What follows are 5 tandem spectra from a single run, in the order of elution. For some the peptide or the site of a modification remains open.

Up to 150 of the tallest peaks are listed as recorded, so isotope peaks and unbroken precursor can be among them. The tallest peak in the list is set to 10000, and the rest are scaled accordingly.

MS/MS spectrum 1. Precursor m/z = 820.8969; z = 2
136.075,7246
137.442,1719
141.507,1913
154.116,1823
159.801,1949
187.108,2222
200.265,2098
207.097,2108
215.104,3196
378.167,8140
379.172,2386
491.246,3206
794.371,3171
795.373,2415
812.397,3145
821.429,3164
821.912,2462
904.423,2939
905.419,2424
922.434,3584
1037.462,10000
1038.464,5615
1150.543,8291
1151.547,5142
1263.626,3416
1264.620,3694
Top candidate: DVYLLDQSGC[Carbamidomethyl]IETK (good)
PTMs: carbamidomethylation on C10
Formula: C70H113N17O26S
Calculated mass: 1639.7763 Da
Precursor error: +1.8 ppm
Explained intensity: 79%
Protein match: Uncharacterized protein (FEAC_07740, A0A0D8FVP2)
Position in protein: 210-223
Peak identities: 794.371 (y7) | 922.434 (y8) | 1037.462 (y9) | 1150.543 (y10) | 1263.626 (y11) | 215.104 (b2) | 378.167 (b3) | 491.246 (b4) | 904.423 (y8-H2O) | 187.108 (a2) | 136.075 (immonium Y) | 379.172 (b3 isotope) | 795.373 (y7 isotope) | 905.419 (y8-H2O isotope) | 1038.464 (y9 isotope) | 1151.547 (y10 isotope) | 1264.620 (y11 isotope)

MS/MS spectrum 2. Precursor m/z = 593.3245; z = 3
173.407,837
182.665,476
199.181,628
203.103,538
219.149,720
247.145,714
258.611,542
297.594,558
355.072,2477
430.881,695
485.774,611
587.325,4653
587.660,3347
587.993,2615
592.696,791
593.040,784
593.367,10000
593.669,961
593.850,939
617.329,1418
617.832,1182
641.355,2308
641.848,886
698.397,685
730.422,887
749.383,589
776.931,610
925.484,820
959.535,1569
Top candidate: QPASLTGVVGFKPTYGR (tentative)
Peak identities: 925.484 (y8) | 641.355 (y12++) | 776.931 (y15++) | 587.325 (parent-H2O+++) | 587.660 (parent-H2O+++ isotope) | 587.993 (parent-H2O+++ 2nd isotope)

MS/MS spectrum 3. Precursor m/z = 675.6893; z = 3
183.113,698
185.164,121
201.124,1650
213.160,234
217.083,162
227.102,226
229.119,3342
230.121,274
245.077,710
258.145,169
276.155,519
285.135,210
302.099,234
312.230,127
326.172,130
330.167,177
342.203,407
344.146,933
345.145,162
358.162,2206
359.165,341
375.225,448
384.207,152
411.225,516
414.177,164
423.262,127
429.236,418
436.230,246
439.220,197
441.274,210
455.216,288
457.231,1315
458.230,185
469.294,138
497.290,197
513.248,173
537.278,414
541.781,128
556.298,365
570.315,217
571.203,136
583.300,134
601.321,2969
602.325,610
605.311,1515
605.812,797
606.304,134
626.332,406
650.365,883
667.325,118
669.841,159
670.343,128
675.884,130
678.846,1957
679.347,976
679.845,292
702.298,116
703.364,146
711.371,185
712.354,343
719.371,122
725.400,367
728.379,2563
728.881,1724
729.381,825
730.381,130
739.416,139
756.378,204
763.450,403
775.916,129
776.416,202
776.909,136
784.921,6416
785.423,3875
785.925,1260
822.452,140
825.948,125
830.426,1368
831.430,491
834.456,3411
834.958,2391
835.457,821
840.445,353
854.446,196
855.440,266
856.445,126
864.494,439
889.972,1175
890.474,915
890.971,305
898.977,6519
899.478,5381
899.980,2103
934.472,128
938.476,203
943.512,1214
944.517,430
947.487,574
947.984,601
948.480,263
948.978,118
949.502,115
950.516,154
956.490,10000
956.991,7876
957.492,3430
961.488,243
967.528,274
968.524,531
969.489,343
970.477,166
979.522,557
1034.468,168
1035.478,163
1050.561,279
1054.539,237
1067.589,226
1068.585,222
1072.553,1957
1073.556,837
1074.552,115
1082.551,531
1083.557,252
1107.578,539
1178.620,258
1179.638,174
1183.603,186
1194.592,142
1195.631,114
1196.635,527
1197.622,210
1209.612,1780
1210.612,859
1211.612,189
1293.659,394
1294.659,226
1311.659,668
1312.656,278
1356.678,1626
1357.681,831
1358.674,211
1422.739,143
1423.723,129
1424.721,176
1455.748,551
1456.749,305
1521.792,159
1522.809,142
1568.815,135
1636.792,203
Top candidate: IDEVIVFHELTQPEVEK (firm)
PTMs: none
Formula: C92H145N21O30
Calculated mass: 2024.0466 Da
Precursor error: -0.3 ppm
Explained intensity: 86%
Protein match: ATP-dependent Clp protease ATP-binding subunit ClpC1 (clpC1, A0A0D8FUM5)
Position in protein: 724-740
Peak identities: 276.155 (y2) | 375.225 (y3) | 601.321 (y5) | 830.426 (y7) | 943.512 (y8) | 1072.553 (y9) | 1209.612 (y10) | 605.311 (y10++) | 1356.678 (y11) | 678.846 (y11++) | 1455.748 (y12) | 728.379 (y12++) | 784.921 (y13++) | 834.456 (y14++) | 898.977 (y15++) | 956.490 (y16++) | 229.119 (b2) | 358.162 (b3) | 457.231 (b4) | 570.315 (b5) | 1082.551 (b9) | 541.781 (b9++) | 1195.631 (b10) | 1521.792 (b13) | 258.145 (y2-H2O) | 711.371 (y6-H2O) | 712.354 (y6-NH3) | 1054.539 (y9-H2O) | 669.841 (y11-H2O++) | 719.371 (y12-H2O++) | 775.916 (y13-H2O++) | 825.948 (y14-NH3++) | 889.972 (y15-H2O++) | 947.487 (y16-H2O++) | 439.220 (b4-H2O) | 201.124 (a2) | 330.167 (a3) | 429.236 (a4) | 185.164 (internal VI-CO) | 213.160 (internal VI) | 227.102 (internal PE) | 285.135 (internal FH) | 312.230 (internal VIV) | 326.172 (internal PEV) | 342.203 (internal EVI) | 344.146 (internal DEV) | 384.207 (internal VFH) | 414.177 (internal FHE) | 441.274 (internal EVIV) | 455.216 (internal PEVE) | 497.290 (internal IVFH) | 513.248 (internal VFHE) | 230.121 (b2 isotope) | 359.165 (b3 isotope) | 458.230 (b4 isotope) | 602.325 (y5 isotope) | 605.812 (y10++ isotope) | 670.343 (y11-H2O++ isotope) | 679.347 (y11++ isotope) | 679.845 (y11++ 2nd isotope) | 728.881 (y12++ isotope) | 729.381 (y12++ 2nd isotope) | 776.416 (y13-H2O++ isotope) | 785.423 (y13++ isotope) | 785.925 (y13++ 2nd isotope) | 831.430 (y7 isotope) | 834.958 (y14++ isotope) | 835.457 (y14++ 2nd isotope) | 890.474 (y15-H2O++ isotope) | 890.971 (y15-H2O++ 2nd isotope) | 899.478 (y15++ isotope) | 899.980 (y15++ 2nd isotope) | 944.517 (y8 isotope) | 947.984 (y16-H2O++ isotope) | 948.480 (y16-H2O++ 2nd isotope) | 948.978 (y16-H2O++ 3rd isotope) | 956.991 (y16++ isotope) | 957.492 (y16++ 2nd isotope) | 1073.556 (y9 isotope) | 1074.552 (y9 2nd isotope) | 1083.557 (b9 isotope) | 1210.612 (y10 isotope) | 1211.612 (y10 2nd isotope) | 1357.681 (y11 isotope) | 1358.674 (y11 2nd isotope) | 1456.749 (y12 isotope)
Another precursor seems to contribute: DEGADTILTGFGR/2 at m/z 676.33, with 245.077 (b2) | 302.099 (b3) | 436.230 (y4) | 537.278 (y5) | 650.365 (y6) | 702.298 (b7) | 763.450 (y7) | 864.494 (y8) | 979.522 (y9) | 1050.561 (y10) | 1107.578 (y11)

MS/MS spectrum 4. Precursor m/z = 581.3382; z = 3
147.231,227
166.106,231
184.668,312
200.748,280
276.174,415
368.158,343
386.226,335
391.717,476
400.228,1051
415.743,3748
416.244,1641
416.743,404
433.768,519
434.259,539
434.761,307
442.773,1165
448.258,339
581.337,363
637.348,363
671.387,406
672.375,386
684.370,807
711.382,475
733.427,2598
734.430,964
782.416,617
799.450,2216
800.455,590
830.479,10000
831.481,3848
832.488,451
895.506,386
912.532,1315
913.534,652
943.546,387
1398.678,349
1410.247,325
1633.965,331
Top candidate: FKGPIQQLPPAFSALK (good)
PTMs: none
Formula: C84H132N20O20
Calculated mass: 1740.9927 Da
Precursor error: +0.1 ppm
Explained intensity: 81%
Protein match: tRNA pseudouridine synthase B (truB, A0A0D8FVW6)
Position in protein: 110-125
Peak identities: 733.427 (y7) | 830.479 (y8) | 415.743 (y8++) | 276.174 (b2) | 671.387 (b6) | 799.450 (b7) | 400.228 (b7++) | 912.532 (b8) | 782.416 (b7-NH3) | 391.717 (b7-NH3++) | 895.506 (b8-NH3) | 448.258 (b8-NH3++) | 581.337 (parent+++) | 416.244 (y8++ isotope) | 416.743 (y8++ 2nd isotope) | 734.430 (y7 isotope) | 800.455 (b7 isotope) | 831.481 (y8 isotope) | 832.488 (y8 2nd isotope) | 913.534 (b8 isotope)

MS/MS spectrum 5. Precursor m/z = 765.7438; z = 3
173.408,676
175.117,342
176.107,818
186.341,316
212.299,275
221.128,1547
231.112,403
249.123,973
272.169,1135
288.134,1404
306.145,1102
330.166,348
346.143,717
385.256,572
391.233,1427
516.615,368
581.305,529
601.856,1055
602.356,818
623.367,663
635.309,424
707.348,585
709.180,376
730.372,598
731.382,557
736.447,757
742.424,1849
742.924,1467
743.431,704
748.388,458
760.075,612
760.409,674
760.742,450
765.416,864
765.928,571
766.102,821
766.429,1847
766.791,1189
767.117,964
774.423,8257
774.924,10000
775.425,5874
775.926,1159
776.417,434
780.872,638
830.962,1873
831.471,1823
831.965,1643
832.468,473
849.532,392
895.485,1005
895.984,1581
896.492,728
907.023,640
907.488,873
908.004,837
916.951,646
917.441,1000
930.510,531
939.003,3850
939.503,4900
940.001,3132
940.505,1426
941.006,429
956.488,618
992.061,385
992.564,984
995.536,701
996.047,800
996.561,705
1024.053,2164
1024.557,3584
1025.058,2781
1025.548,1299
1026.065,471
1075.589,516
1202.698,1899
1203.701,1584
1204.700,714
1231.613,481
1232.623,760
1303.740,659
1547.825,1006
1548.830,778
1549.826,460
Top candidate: FTGLSELPM[Oxidation]TPQQLLTHLPR (firm)
PTMs: oxidation on M9
Formula: C103H167N27O30S
Calculated mass: 2294.2093 Da
Precursor error: +0.1 ppm
Explained intensity: 78%
Protein match: Uncharacterized protein (FEAC_06230, A0A0D8FW54)
Position in protein: 96-115
Peak identities: 175.117 (y1) | 272.169 (y2) | 385.256 (y3) | 623.367 (y5) | 736.447 (y6) | 849.532 (y7) | 1202.698 (y10) | 601.856 (y10++) | 1303.740 (y11) | 1547.825 (y13) | 774.423 (y13++) | 830.962 (y14++) | 895.485 (y15++) | 939.003 (y16++) | 995.536 (y17++) | 1024.053 (y18++) | 249.123 (b2) | 306.145 (b3) | 635.309 (b6) | 748.388 (b7) | 742.424 (y13-CH4SO++) | 992.061 (y18-CH4SO++) | 231.112 (b2-H2O) | 288.134 (b3-H2O) | 730.372 (b7-H2O) | 221.128 (a2) | 760.075 (parent-NH3+++) | 330.166 (internal LSE) | 346.143 (internal PM[Oxidation]T) | 602.356 (y10++ isotope) | 731.382 (b7-H2O isotope) | 742.924 (y13-CH4SO++ isotope) | 743.431 (y13-CH4SO++ 2nd isotope) | 760.409 (parent-NH3+++ isotope) | 760.742 (parent-NH3+++ 2nd isotope) | 774.924 (y13++ isotope) | 775.425 (y13++ 2nd isotope) | 775.926 (y13++ 3rd isotope) | 831.471 (y14++ isotope) | 831.965 (y14++ 2nd isotope) | 832.468 (y14++ 3rd isotope) | 895.984 (y15++ isotope) | 896.492 (y15++ 2nd isotope) | 939.503 (y16++ isotope) | 940.001 (y16++ 2nd isotope) | 940.505 (y16++ 3rd isotope) | 1024.557 (y18++ isotope) | 1025.058 (y18++ 2nd isotope) | 1203.701 (y10 isotope) | 1204.700 (y10 2nd isotope) | 1548.830 (y13 isotope) | 1549.826 (y13 2nd isotope)

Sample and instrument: The sample was obtained from Ferrimicrobium acidiphilum DSM 19497. Sample conditions: strain: DSM 19497; material: cells. Peptides were produced with trypsin as the protease. The mass spectrometer used was Orbitrap Fusion, with HCD as the fragmentation method.